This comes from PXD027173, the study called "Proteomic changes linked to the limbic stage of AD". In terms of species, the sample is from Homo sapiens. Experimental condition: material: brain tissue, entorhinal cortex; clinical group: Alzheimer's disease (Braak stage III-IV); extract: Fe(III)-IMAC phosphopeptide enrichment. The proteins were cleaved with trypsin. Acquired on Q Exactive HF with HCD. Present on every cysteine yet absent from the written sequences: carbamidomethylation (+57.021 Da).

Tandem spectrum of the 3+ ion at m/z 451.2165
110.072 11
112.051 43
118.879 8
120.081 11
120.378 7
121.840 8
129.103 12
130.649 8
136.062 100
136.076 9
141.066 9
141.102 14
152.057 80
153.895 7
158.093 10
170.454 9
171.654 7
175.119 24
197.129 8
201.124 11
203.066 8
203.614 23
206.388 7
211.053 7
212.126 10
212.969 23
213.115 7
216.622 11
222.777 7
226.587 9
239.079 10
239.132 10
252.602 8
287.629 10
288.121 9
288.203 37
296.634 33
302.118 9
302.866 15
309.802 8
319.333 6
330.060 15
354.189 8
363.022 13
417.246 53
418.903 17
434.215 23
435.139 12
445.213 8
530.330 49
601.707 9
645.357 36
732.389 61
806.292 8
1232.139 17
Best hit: QRS[+79.9663]PASDLELR
P(correct): 99%
Modifications: phosphorylation on S3
Formula: C52H91N18O22P
Error: -1.2 ppm
Explained intensity: 32%
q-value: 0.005
Observed mass: 1350.628 Da
Residues the ladder does not order: Q1-S3, P4-A5
Assigned peaks: 158.093 = y1-17, 175.119 = y1, 226.587 = b3(2+), 288.203 = y2, 302.118 = b5-17(2+), 354.189 = b3-98, 417.246 = y3, 435.139 = b3-17, 445.213 = precursor-18(3+), 530.330 = y4, 645.357 = y5, 732.389 = y6